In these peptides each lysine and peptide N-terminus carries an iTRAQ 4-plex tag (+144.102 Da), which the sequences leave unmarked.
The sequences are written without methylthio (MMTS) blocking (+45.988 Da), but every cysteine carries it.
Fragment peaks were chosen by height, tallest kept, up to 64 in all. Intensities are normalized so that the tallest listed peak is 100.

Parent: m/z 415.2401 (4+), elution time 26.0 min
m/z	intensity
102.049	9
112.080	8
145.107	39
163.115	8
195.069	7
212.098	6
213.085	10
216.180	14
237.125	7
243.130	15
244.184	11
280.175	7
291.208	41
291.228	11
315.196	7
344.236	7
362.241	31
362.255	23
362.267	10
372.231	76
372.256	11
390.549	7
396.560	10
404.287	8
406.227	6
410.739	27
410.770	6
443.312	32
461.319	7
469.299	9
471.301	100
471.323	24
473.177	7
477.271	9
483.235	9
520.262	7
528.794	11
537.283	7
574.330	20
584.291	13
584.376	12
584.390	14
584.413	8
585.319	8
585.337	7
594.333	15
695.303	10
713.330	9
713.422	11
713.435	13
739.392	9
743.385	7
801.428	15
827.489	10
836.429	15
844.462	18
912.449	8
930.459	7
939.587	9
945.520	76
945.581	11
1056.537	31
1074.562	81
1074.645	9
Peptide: VAGVLETNRPDAK, probability 99%
PTMs: only the fixed ones
Formula: C66[13C]6H124N20[15N]2O22
Backbone bonds with an ion: 8 of 12
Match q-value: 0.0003
Protein: 26S proteasome non-ATPase regulatory subunit 6 homolog (RPN7, Q93Y35)
Stretches of unproven order: V1-G3, N8-R9, A12-K13
Peak annotations:
213.09: int. PD
216.18: a1
344.24: a3
362.26: y2
372.23: b3
396.56: y9^3+
410.74: precursor-H2O^4+
443.31: a4
471.30: b4
477.27: y3
574.33: y4
584.39: b5
585.32: y9-H2O^2+
594.33: y9^2+
713.44: b6
844.46: y6
945.52: y7
1056.54: y8-H2O
1074.56: y8

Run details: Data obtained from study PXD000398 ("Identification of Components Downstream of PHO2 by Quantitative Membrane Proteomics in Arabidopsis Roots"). Sample source (organism): Arabidopsis thaliana. The study searched for proteins downstream of the ubiquitin-conjugating enzyme PHO2 in Arabidopsis roots. It used iTRAQ-labelled quantitative membrane proteomics, comparing wild type and the pho2 mutant under two phosphate growth conditions, with SCX-fractionated replicate sets. Sample details: material: root; fraction: SCX fraction 48. The protease here was trypsin. The measurements were made on TripleTOF 5600.